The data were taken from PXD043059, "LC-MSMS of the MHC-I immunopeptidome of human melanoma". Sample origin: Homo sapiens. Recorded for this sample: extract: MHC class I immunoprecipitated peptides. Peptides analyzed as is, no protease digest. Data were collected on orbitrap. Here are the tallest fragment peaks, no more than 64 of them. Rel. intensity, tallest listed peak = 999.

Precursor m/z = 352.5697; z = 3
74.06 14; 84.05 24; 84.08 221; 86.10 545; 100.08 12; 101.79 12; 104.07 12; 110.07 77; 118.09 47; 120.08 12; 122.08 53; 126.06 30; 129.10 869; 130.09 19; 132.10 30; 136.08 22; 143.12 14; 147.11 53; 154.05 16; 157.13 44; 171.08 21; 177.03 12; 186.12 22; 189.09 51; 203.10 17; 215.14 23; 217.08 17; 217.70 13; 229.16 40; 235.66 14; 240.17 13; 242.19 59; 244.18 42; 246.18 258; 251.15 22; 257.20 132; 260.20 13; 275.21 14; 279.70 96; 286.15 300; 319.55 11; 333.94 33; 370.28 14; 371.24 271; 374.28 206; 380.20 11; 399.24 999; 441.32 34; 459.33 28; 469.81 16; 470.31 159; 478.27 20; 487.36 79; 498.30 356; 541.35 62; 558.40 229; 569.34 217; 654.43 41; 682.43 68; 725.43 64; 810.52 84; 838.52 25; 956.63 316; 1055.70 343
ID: RELVAIKKV (99%)
PTMs: none; Molecular formula: C48H90N14O12; Calculated monoisotopic mass: 1054.6863 Da; Precursor mass error: +1.0 ppm; Explained intensity: 71%; Bond coverage: 7 of 8; Order not fixed by the main ion series: R1-E2
Peak annotations: 118.09 y1 | 246.18 y2 | 374.28 y3 | 487.36 y4 | 244.18 y4^2 | 558.40 y5 | 279.70 y5^2 | 286.15 b2 | 399.24 b3 | 498.30 b4 | 569.34 b5 | 682.43 b6 | 810.52 b7 | 469.81 b8^2 | 100.08 y1-18 | 229.16 y2-17 | 371.24 a3 | 470.31 a4 | 541.35 a5 | 654.43 a6 | 1055.70 p | 242.19 internal IK | 257.20 internal KK | 370.28 internal IKK | 441.32 internal AIKK | 84.05 imm. E-18 | 84.08 imm. K-17 | 86.10 imm. L/I